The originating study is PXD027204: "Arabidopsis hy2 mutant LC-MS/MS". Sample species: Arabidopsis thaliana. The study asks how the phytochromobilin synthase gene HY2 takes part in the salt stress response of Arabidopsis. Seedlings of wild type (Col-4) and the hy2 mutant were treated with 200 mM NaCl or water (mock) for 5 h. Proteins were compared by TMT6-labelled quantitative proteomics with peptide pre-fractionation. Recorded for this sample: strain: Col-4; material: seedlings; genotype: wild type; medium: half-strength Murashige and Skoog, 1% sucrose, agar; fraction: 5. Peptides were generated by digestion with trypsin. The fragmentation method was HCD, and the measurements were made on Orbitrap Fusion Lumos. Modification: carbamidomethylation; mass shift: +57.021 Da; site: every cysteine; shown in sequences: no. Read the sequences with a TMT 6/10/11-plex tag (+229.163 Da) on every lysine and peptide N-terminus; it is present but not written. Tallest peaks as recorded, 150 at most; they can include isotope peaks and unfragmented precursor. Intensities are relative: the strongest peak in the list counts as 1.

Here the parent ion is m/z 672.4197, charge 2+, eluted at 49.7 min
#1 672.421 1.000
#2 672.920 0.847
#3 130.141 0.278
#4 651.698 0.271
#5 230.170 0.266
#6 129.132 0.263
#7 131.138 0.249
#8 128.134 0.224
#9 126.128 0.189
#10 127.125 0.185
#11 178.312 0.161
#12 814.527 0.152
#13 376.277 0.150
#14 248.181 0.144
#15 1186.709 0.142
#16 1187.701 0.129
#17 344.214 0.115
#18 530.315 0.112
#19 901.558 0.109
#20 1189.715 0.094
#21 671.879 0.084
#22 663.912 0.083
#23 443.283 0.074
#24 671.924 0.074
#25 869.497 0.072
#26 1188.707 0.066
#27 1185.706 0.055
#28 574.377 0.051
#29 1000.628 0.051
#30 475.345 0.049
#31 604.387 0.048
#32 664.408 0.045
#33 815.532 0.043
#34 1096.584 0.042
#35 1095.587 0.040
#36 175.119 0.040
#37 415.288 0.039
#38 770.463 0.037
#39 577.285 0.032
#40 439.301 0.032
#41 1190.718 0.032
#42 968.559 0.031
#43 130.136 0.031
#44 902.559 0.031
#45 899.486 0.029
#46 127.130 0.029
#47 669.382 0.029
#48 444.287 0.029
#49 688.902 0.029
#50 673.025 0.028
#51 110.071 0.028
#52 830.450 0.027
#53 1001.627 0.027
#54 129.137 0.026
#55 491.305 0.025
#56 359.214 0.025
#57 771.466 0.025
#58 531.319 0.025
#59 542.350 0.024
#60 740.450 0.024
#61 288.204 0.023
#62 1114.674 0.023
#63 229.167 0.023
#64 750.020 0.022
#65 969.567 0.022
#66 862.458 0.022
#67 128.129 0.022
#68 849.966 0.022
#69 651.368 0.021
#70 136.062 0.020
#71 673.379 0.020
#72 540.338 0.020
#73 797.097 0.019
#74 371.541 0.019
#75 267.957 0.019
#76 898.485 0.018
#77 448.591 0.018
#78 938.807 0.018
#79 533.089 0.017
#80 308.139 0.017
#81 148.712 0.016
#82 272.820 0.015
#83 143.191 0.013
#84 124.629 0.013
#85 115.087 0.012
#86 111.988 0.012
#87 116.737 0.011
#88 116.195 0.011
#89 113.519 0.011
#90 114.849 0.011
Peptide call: NVSPIEVK
P(correct): 99%
Not ruled out: -
PTMs: only the fixed ones
Backbone bonds with an ion: 6 of 7
Precursor neutral mass: 1342.825 Da
Order taken from the database: P4-I5
What each peak is:
126.128,tag reporter
127.125,tag reporter
127.130,tag reporter
128.129,tag reporter
128.134,tag reporter
129.132,tag reporter
129.137,tag reporter
130.136,tag reporter
130.141,tag reporter
131.138,tag reporter
230.170,cleaved tag
344.214,b(1)
376.277,y(1)
415.288,a(2)
443.283,b(2)
444.287,b(2) isotope
475.345,y(2)
530.315,b(3)
531.319,b(3) isotope
604.387,y(3)
663.912,precursor-NH3^2+
664.408,precursor-NH3^2+ isotope
672.421,precursor^2+
672.920,precursor^2+ isotope
740.450,b(5)
814.527,y(5)
815.532,y(5) isotope
869.497,b(6)
901.558,y(6)
902.559,y(6) isotope
968.559,b(7)
969.567,b(7) isotope
1000.628,y(7)
1001.627,y(7) isotope